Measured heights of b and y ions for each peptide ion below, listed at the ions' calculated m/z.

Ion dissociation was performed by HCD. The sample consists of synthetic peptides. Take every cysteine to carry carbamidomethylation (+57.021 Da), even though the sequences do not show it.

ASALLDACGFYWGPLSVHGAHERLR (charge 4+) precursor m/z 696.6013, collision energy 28
159.076 | 5 <b2>;
175.119 | 3 <y1>;
230.114 | 7 <b3>;
343.198 | 14 <b4>;
444.304 | 2 <y3>;
456.282 | 6 <b5>;
457.925 | 11 <y12+++>;
476.932 | 7 <y13+++>;
488.265 | 5 <y8++>;
537.799 | 4 <y9++>;
538.959 | 6 <y14+++>;
571.309 | 3 <b6>;
581.315 | 11 <y10++>;
593.313 | 3 <y15+++>;
637.857 | 5 <y11++>;
642.346 | 3 <b7>;
686.384 | 46 <y12++>;
714.687 | 5 <y18+++>;
714.895 | 100 <y13++>;
738.366 | 2 <y19+++>;
776.708 | 2 <y20+++>;
802.376 | 2 <b8>;
807.934 | 72 <y14++>;
814.403 | 4 <y21+++>;
859.398 | 3 <b9>;
889.466 | 43 <y15++>;
963.000 | 10 <y16++>;
991.511 | 23 <y17++>;
1006.466 | 5 <b10>;
1071.526 | 7 <y18++>;
1107.045 | 3 <y19++>;
1164.558 | 5 <y20++>;
1169.530 | 3 <b11>;
1170.547 | 2 <b22++>

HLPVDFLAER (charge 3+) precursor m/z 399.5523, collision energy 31
175.119 | 41 <y1>;
188.103 | 1 <y3++>;
244.645 | 1 <y4++>;
251.150 | 66 <b2>;
304.162 | 13 <y2>;
348.203 | 4 <b3>;
375.199 | 100 <y3>;
447.271 | 12 <b4>;
488.283 | 43 <y4>;
562.298 | 29 <b5>;
635.351 | 13 <y5>;
709.367 | 16 <b6>;
750.378 | 5 <y6>

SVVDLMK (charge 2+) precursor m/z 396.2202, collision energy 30
147.113 | 19 <y1>;
187.108 | 32 <b2>;
278.153 | 32 <y2>;
391.237 | 28 <y3>;
506.264 | 26 <y4>;
605.333 | 100 <y5>;
704.401 | 4 <y6>

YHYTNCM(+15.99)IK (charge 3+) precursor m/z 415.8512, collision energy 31
147.113 | 62 <y1>;
260.197 | 39 <y2>;
301.130 | 100 <b2>;
340.145 | 3 <b5++>;
407.232 | 33 <y3>;
464.193 | 37 <b3>;
565.241 | 13 <b4>;
567.263 | 27 <y4>;
679.283 | 4 <b5>;
839.314 | 3 <b6>

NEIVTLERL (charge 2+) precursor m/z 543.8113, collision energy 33
132.102 | 3 <y1>;
244.093 | 61 <b2>;
288.203 | 5 <y2>;
357.177 | 29 <b3>;
417.246 | 9 <y3>;
456.245 | 2 <b4>;
530.330 | 12 <y4>;
631.377 | 64 <y5>;
730.446 | 100 <y6>;
843.530 | 59 <y7>;
972.572 | 3 <y8>

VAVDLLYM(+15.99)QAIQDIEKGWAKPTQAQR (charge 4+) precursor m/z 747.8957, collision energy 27
171.113 | 73 <b2>;
175.119 | 8 <y1>;
270.181 | 15 <b3>;
350.690 | 8 <y6++>;
385.208 | 20 <b4>;
450.257 | 2 <y8++>;
498.292 | 20 <b5>;
543.296 | 2 <y9++>;
571.807 | 5 <y10++>;
585.976 | 5 <y15+++>;
611.376 | 12 <b6>;
623.671 | 5 <y16+++>;
635.854 | 10 <y11++>;
647.350 | 8 <y17+++>;
690.036 | 12 <y18+++>;
700.374 | 50 <y6>;
739.048 | 38 <y19+++>;
756.918 | 10 <y13++>;
774.440 | 5 <b7>;
793.402 | 100 <y20+++>;
814.431 | 15 <y14++>;
828.469 | 8 <y7>;
831.097 | 67 <y21+++>;
868.792 | 30 <y22+++>;
872.456 | 2 <b23+++>;
878.460 | 30 <y15++>;
899.506 | 10 <y8>;
907.134 | 60 <y23+++>;
921.475 | 2 <b8>;
935.003 | 20 <y16++>;
940.157 | 52 <y24+++>;
963.836 | 15 <y25+++>;
970.521 | 20 <y17++>;
1034.550 | 30 <y18++>;
1049.534 | 2 <b9>;
1108.068 | 18 <y19++>;
1142.607 | 5 <y10>;
1189.600 | 15 <y20++>

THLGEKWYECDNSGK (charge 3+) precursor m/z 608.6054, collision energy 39
147.113 | 50 <y1>;
204.134 | 29 <y2>;
239.114 | 100 <b2>;
291.166 | 16 <y3>;
352.198 | 20 <b3>;
405.209 | 21 <y4>;
409.219 | 6 <b4>;
520.236 | 14 <y5>;
538.262 | 7 <b5>;
680.267 | 24 <y6>;
793.351 | 5 <y13++>;
809.309 | 20 <y7>;
972.373 | 27 <y8>;
1158.452 | 14 <y9>

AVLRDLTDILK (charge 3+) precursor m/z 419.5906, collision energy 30
147.113 | 32 <y1>;
171.113 | 15 <b2>;
260.197 | 22 <y2>;
373.281 | 12 <y3>;
487.287 | 5 <y8++>;
488.308 | 8 <y4>;
543.830 | 100 <y9++>;
555.325 | 8 <b5>;
589.356 | 8 <y5>;
593.364 | 25 <y10++>;
668.409 | 5 <b6>;
817.467 | 3 <y7>;
884.484 | 4 <b8>

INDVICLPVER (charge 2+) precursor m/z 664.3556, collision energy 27
175.119 | 6 <y1>;
228.134 | 26 <b2>;
304.162 | 3 <y2>;
343.161 | 84 <b3>;
387.202 | 4 <y6++>;
403.230 | 1 <y3>;
442.230 | 46 <b4>;
443.744 | 4 <y7++>;
493.279 | 2 <y8++>;
500.283 | 55 <y4>;
555.314 | 7 <b5>;
607.814 | 2 <y10++>;
613.367 | 25 <y5>;
715.344 | 5 <b6>;
773.397 | 100 <y6>;
828.428 | 2 <b7>;
886.482 | 100 <y7>;
985.550 | 19 <y8>;
1100.577 | 34 <y9>;
1214.620 | 8 <y10>

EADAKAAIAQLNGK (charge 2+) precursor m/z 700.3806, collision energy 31
147.113 | 7 <y1>;
201.087 | 6 <b2>;
204.134 | 29 <y2>;
316.114 | 30 <b3>;
318.177 | 41 <y3>;
387.151 | 18 <b4>;
431.261 | 25 <y4>;
485.254 | 5 <b10++>;
507.309 | 16 <y10++>;
515.246 | 7 <b5>;
542.827 | 32 <y11++>;
559.320 | 15 <y5>;
586.283 | 25 <b6>;
600.341 | 17 <y12++>;
630.357 | 51 <y6>;
635.859 | 10 <y13++>;
657.320 | 20 <b7>;
743.441 | 32 <y7>;
770.404 | 15 <b8>;
814.478 | 59 <y8>;
841.441 | 9 <b9>;
885.515 | 100 <y9>;
969.500 | 13 <b10>;
1013.610 | 28 <y10>;
1082.584 | 6 <b11>;
1084.647 | 7 <y11>;
1196.627 | 4 <b12>;
1199.674 | 4 <y12>;
1253.648 | 2 <b13>

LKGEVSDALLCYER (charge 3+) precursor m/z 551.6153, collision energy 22
175.119 | 4 <y1>;
242.186 | 2 <b2>;
304.162 | 5 <y2>;
314.131 | 18 <y4++>;
365.193 | 4 <b7++>;
370.673 | 35 <y5++>;
400.711 | 12 <b8++>;
427.215 | 10 <y6++>;
457.253 | 13 <b9++>;
462.734 | 2 <y7++>;
467.225 | 26 <y3>;
513.795 | 8 <b10++>;
527.319 | 3 <b5>;
593.810 | 3 <b11++>;
614.351 | 2 <b6>;
627.255 | 100 <y4>;
729.378 | 7 <b7>;
740.340 | 66 <y5>;
800.415 | 45 <b8>;
853.424 | 9 <y6>;
913.499 | 53 <b9>;
924.461 | 1 <y7>;
1026.583 | 8 <b10>

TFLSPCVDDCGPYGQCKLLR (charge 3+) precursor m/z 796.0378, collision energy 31
175.119 | 24 <y1>;
249.123 | 70 <b2>;
288.203 | 6 <y2>;
362.207 | 12 <b3>;
401.287 | 7 <y3>;
449.239 | 7 <b4>;
529.382 | 6 <y4>;
596.319 | 11 <y10++>;
676.334 | 18 <y11++>;
689.413 | 12 <y5>;
733.848 | 8 <y12++>;
791.361 | 17 <y13++>;
840.895 | 21 <y14++>;
874.493 | 20 <y7>;
920.911 | 28 <y15++>;
969.437 | 100 <y16++>;
1012.953 | 35 <y17++>;
1037.556 | 11 <y8>;
1069.495 | 13 <y18++>;
1134.609 | 17 <y9>;
1191.630 | 19 <y10>;
1351.661 | 16 <y11>;
1466.688 | 8 <y12>;
1581.715 | 16 <y13>;
1680.783 | 7 <y14>